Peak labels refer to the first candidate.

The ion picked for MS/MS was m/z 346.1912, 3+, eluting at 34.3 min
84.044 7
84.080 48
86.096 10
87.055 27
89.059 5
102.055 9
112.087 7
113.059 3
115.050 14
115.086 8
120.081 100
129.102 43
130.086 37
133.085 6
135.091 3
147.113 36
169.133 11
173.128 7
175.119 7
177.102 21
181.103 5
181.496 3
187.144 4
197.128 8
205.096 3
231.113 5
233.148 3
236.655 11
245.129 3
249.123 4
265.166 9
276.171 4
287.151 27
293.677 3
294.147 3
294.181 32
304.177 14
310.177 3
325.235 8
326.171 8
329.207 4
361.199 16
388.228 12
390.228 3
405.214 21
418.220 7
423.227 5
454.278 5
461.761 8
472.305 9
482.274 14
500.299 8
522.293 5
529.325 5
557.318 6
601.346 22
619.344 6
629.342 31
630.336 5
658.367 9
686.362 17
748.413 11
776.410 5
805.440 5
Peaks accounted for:
84.044  Imm-E-H2O
84.080  Imm-K-NH3
87.055  a2
102.055  Imm-E
112.087  Imm-R-NH3
115.050  b2
120.081  Imm-F
129.102  y1-H2O
130.086  y1-NH3
147.113  y1
169.133  PV-CO internal
177.102  GF-CO internal
197.128  PV internal
205.096  GF internal
276.171  y2-H2O
294.181  y2
304.177  FR internal
310.177  y5++
326.171  PVE internal
361.199  GFR internal
388.228  y6++
390.228  a4
405.214  y3-H2O
418.220  b4
423.227  y3
461.761  y7++
482.274  RPVE internal
500.299  FRPV internal
522.293  y4
619.344  y5
First choice: GGFRPVEFK - almost certain
PTMs: none | Formula: C49H73N13O12 | Error: +1.5 ppm | Cleavages seen: 7 of 8

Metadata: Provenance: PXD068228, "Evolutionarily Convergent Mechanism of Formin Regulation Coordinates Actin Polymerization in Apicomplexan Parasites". This one is from Toxoplasma gondii ME49. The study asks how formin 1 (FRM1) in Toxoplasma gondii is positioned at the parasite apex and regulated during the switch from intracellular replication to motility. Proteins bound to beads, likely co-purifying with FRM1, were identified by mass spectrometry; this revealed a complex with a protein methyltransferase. Conditions of this sample: strain: ME49; extract: in-gel tryptic digest. Cleavage enzyme: trypsin. Source instrument: Orbitrap Eclipse.